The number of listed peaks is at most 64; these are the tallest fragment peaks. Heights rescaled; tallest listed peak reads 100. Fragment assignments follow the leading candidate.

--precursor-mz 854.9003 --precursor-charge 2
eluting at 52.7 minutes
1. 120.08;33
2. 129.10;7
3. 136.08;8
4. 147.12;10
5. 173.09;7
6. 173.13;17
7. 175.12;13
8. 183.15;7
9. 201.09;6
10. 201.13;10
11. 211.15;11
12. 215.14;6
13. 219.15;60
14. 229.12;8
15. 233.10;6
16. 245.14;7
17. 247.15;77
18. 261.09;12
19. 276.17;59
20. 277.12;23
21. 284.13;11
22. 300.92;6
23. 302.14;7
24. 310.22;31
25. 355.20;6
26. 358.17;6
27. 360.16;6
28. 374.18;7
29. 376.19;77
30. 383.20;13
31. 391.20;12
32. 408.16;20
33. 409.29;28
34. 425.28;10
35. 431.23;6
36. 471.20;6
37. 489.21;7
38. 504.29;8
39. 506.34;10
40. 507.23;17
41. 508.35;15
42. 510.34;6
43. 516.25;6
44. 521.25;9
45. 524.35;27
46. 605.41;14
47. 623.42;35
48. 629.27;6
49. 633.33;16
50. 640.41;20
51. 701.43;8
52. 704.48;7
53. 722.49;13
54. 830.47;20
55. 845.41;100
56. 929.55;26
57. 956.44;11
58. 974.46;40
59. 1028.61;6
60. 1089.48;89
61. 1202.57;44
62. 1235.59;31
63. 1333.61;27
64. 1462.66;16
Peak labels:
175.12	y1 +R
276.17	y2 +T
391.20	y3 +D
504.29	y4 +I
633.33	y5 +E
845.41	y7 +PD
974.46	y8 +E
1089.48	y9 +D
1202.57	y10 +L
1333.61	y11 +M
1462.66	y12 +E
247.15	b2 +VF
376.19	b3 +E
507.23	b4 +M
956.44	y8-H2O
219.15	a2
201.13	internal LD-CO
229.12	internal LD
233.10	internal EM-CO
245.14	internal ML
261.09	internal EM
277.12	internal FE
358.17	internal LDE
360.16	internal MLD
374.18	internal EML
408.16	internal FEM
489.21	internal EMLD
521.25	internal FEML
120.08	immonium F
Match: VFEMLDEPDEIDTR
Confidence: near certain, 99%
Mods: none | Theoretical neutral mass: 1707.7662 Da | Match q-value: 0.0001 | Taxon: Brochothrix thermosphacta | Precursor neutral mass: 1707.786 Da | Order taken from the database: V1-F2, P8-D9

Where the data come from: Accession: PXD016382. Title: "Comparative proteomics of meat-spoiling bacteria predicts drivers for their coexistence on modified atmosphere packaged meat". Sample conditions: material: bacterial cells; medium: meat simulation medium; time: exponential growth phase. Protease: trypsin. Tandem mass spectra were obtained on Q Exactive HF-X by means of HCD fragmentation.